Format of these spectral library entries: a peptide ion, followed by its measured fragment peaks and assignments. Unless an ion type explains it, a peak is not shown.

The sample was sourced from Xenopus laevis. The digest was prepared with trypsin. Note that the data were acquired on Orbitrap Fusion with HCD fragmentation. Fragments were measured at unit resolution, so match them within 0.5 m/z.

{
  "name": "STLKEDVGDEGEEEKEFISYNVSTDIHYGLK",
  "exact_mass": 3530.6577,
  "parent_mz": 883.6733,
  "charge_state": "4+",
  "peaks": [[1033.4, 10000, "y(9)"], [136.1, 8407, "imm. Y"], [129.2, 6367, "y(1)-18"], [962.1, 5478, "b(17)^2"], [946.4, 5011, "y(8)"], [1200.8, 3720, "b(21)^2"], [1062.1, 3654, "b(19)^2"], [845.4, 3630, "y(7)"], [947.4, 3478, "y(8) 13C"], [888.3, 3322, "b(16)^2"], [749.0, 2987, "y(13)^2"], [1134.7, 2869, "b(20)-18^2"], [1132.5, 2811, "y(10)"], [730.4, 2463, "y(6)"], [708.4, 2419, "b(19)^3"], [1246.6, 2306, "y(11)"], [159.1, 2198, "y(3)^2"], [473.4, 2178, "b(9)^2"], [189.1, 2006, "b(2)"], [617.4, 1920, "y(5)"], [517.3, 1913, "y(9)^2"], [1402.0, 1736, "b(25)^2"], [1518.6, 1736, "b(14)"], [317.3, 1704, "y(3)"], [586.3, 1670, "y(15)^3"], [480.3, 1636, "y(4)"], [171.1, 1627, "b(2)-18"]]
}
Confidence: confident

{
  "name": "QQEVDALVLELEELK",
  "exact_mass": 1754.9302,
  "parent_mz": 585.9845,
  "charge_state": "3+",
  "peaks": [[873.4, 10000, "y(7)"], [760.3, 9254, "y(6)"], [600.4, 7111, "b(5)"], [243.1, 5525, "y(2)-17 or b(4)^2"], [631.3, 5425, "y(5)"], [129.1, 5263, "y(1)-18 or b(2)^2"], [260.1, 5079, "y(2)"], [784.4, 4931, "b(7)"], [671.3, 4551, "b(6)"], [653.2, 4471, "b(6)-18"], [874.5, 4392, "y(7) 13C"], [147.1, 3943, "y(1)"], [369.1, 3863, "b(3)-17"], [675.4, 3860, "b(12)-18^2"], [372.2, 3804, "y(3)-17"], [761.3, 3105, "y(6) 13C"], [583.2, 3049, "b(5)-17"], [389.3, 2868, "y(3)"], [485.1, 2799, "b(4)"], [468.1, 2562, "b(4)-17"], [883.5, 2469, "b(8)"], [972.5, 2272, "y(8)"], [371.1, 2224, "y(3)-18"], [1067.6, 640, "y(9)-18"]]
}
Confidence: confident

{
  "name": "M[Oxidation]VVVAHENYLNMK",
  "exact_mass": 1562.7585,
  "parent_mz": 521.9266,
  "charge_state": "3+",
  "peaks": [[129.1, 10000, "y(1)-18"], [147.1, 7040, "y(1)"], [219.1, 5835, "a(2)"], [560.3, 4827, "y(9)^2"], [524.8, 4398, "y(8)^2"], [136.1, 4111, "imm. Y"], [668.3, 3793, "y(5)"], [782.4, 3513, "y(6) or b(7)"], [609.8, 2922, "y(10)^2"], [659.4, 2595, "y(11)^2"], [375.1, 2257, "y(3)-17"], [261.2, 2190, "y(2)-17"], [278.1, 2156, "y(2)"], [911.4, 2138, "y(7)"], [374.2, 1890, "y(3)-18 or y(9)^3"], [896.4, 1664, "b(8)"], [1048.6, 1590, "y(8)"], [912.3, 1250, "y(7) 13C"], [1119.5, 1085, "y(9)"], [1120.6, 579, "y(9) 13C"]]
}
Confidence: confident

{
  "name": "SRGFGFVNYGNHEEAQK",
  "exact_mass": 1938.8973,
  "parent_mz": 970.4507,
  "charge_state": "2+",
  "peaks": [[961.7, 10000, "prec-18^2"], [897.5, 7713, "b(16)^2"], [962.4, 7216, "prec-17^2"], [798.0, 7210, "b(14)^2"], [833.6, 7090, "b(15)^2"], [733.4, 4828, "b(7)-18 or b(13)^2"], [475.3, 2674, "y(4)"], [129.1, 2631, "y(1)-18"], [346.2, 2336, "y(3)"], [751.5, 2129, "b(7)"], [258.1, 2042, "y(2)-17"], [1199.6, 2004, "b(11)"], [1465.5, 1931, "b(13)"], [1336.7, 1733, "b(12)"], [257.2, 1692, "y(2)-18"], [275.1, 1651, "y(2)"], [624.3, 1532, "a(6)"], [723.5, 1477, "a(7) or y(6)-18"], [1189.5, 1415, "y(10)"], [604.3, 1396, "y(5)"], [147.1, 1361, "y(1)"], [244.1, 1209, "b(2)"], [1594.7, 1197, "b(14)"], [1028.6, 1182, "b(9)"], [1200.6, 1076, "b(11) 13C"], [595.3, 946, "y(10)^2"], [1085.6, 797, "b(10)"], [1466.6, 783, "b(13) 13C"]]
}
Confidence: probable